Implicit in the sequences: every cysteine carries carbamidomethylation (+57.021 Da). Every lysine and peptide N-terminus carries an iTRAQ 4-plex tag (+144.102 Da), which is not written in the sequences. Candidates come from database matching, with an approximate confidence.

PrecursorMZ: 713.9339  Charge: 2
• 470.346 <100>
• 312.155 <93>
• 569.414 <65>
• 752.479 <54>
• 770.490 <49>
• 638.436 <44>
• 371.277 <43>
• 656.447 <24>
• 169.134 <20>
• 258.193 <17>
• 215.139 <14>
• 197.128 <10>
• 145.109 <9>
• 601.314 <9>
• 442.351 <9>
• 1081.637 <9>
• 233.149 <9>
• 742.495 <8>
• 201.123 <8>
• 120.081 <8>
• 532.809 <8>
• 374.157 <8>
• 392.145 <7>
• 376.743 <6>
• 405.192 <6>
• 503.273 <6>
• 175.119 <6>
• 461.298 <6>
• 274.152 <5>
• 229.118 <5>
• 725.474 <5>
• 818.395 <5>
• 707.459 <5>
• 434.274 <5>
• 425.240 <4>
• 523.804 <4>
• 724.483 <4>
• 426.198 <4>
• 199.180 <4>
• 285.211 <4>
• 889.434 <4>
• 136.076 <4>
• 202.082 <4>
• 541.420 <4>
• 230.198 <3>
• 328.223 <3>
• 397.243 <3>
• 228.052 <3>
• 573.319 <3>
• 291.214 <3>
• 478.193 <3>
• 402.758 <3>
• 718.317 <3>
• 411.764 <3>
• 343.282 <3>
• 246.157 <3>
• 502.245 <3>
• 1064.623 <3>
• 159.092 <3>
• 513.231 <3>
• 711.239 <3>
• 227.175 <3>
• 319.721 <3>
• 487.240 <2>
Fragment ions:
b3 470.346
int. PVD 312.155
b4 569.414
b6-H2O 752.479
b6 770.490
b5-H2O 638.436
b2 371.277
b5 656.447
int. PV-CO 169.134
b1 258.193
y2-H2O 215.139
int. PV 197.128
intact tag 145.109
a3 442.351
b9 1081.637
y2 233.149
a6 742.495
int. DI-CO 201.123
int. DI 229.118
int. PVDI 425.240
int. NPVD 426.198
int. IL-CO 199.180
int. SN 202.082
a4 541.420
a1 230.198
y3-H2O 328.223
a2 343.282
int. IL 227.175
Shortlist: {"IIVVSNPVDILT": 0.99}
PTMs: only the fixed ones
Calculated monoisotopic mass: 1425.8565 Da
Precursor mass error: -2.3 ppm
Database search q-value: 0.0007
Measured neutral mass: 1425.853 Da
Termini: one end was not made by the enzyme
Residues the ladder does not order: P7-D9, L11-T12

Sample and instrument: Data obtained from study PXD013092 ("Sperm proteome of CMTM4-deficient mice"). The sample derives from Mus musculus. Sample conditions: material: sperm; itraq mix: Cmtm4 knockout and wild type. Digest: trypsin. Mass spectrometer used: Q Exactive.